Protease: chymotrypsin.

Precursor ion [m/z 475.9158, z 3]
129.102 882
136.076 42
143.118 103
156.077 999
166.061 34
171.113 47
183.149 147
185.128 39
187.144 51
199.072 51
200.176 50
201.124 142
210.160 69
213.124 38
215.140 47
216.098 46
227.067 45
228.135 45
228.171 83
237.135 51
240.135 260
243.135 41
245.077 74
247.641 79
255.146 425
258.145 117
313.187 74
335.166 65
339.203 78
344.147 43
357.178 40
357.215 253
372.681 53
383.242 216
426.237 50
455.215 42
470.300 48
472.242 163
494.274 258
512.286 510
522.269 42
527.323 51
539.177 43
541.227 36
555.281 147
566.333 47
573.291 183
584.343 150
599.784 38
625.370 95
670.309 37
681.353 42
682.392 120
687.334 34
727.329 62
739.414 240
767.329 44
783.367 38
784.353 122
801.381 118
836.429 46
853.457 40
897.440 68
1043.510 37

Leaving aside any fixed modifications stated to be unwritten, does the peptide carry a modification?
No.

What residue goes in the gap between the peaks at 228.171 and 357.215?
A residue mass of 129.043, that of glutamate (E), matches the observed gap of 129.044.

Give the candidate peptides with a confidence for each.
KVEDTNGGIEKVH [0.99]

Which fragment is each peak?
143.118: int(GI-CO), 156.077: y1, 171.113: int(GI), 200.176: a2, 210.160: b2-H2O, 215.140: int(IE-CO), 216.098: int(TN), 227.067: int(ED-H2O), 228.135: int(GGI), 228.171: b2, 237.135: y2-H2O, 240.135: int(EK-H2O), 243.135: int(IE), 245.077: int(ED), 247.641: y4-H2O(2+), 255.146: y2, 258.145: int(EK), 313.187: y5(2+), 335.166: b6-H2O(2+), 339.203: b3-H2O, 344.147: int(VED), 357.178: int(GGIE), 357.215: b3, 372.681: b7(2+), 383.242: y3, 455.215: b4-NH3, 470.300: int(IEKV), 472.242: b4, 494.274: y4-H2O, 512.286: y4, 555.281: b5-H2O, 573.291: b5, 625.370: y5, 670.309: b6-NH3, 682.392: y6, 687.334: b6, 727.329: b7-NH3, 739.414: y7, 783.367: b8-H2O, 784.353: b8-NH3, 801.381: b8, 836.429: y8-NH3, 853.457: y8, 897.440: b9-NH3, 1043.510: b10

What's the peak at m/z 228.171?
The ion b2 accounts for m/z 228.171: the first 2 residues (KV), charge 1+.

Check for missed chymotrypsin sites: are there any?
No missed sites.